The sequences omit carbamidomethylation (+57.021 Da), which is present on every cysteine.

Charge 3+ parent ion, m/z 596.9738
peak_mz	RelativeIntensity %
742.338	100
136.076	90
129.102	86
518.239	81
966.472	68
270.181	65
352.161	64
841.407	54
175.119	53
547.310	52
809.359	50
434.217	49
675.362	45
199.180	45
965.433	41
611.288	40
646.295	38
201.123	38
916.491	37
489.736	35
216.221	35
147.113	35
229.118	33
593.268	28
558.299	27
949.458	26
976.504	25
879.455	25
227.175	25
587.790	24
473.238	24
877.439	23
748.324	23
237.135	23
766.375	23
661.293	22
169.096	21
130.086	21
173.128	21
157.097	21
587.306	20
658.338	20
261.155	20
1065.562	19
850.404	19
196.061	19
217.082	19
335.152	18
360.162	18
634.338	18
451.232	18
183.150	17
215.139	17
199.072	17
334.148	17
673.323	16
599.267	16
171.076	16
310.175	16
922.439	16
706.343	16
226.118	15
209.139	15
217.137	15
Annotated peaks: 175.119 = y1, 335.152 = y2, 434.217 = y3, 547.310 = y4, 675.362 = y5, 879.455 = y7, 966.472 = y8, 1065.562 = y9, 658.338 = y11++, 217.082 = b2, 611.288 = b5, 199.072 = b2-H2O, 593.268 = b5-H2O, 706.343 = b6-H2O, 949.458 = b9-H2O
Interpretation: ESKEHIVSGFQIVCR
Probability correct: 0.99
Modified residues: only the fixed ones
Theoretical neutral mass: 1787.8989 Da
Error: +0.4 ppm
Backbone bonds with an ion: 11 of 14
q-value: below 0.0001
Organism: Giardia duodenalis
Residues the ladder does not order: E1-S2, K3-E4, G9-F10

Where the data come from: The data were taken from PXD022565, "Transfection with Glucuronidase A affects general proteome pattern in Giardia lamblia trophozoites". The origin of the sample is Giardia duodenalis assemblage B. The study tests how stable transfection with a plasmid expressing a foreign gene (E. coli glucuronidase A, GusA, with a puromycin resistance marker) changes the whole proteome of Giardia lamblia WBC6 trophozoites. Untransfected and GusA-transfected trophozoites were compared by label-free shotgun proteomics with three biological replicates each and three repeat injections. Trophozoite pellets lysed in 8 M urea, reduced, alkylated, acetone precipitated, trypsin digested; 500 ng injected in triplicate on EASY-nLC 1000 C18 60 min gradient, Q Exactive HF, top-15 data-dependent acquisition. Sample details: strain: WBC6; material: trophozoites; genotype: wild type (untransfected); medium: modified TYI-S-33. Proteolysis was carried out with trypsin. How were the spectra acquired? On Q Exactive HF, using HCD.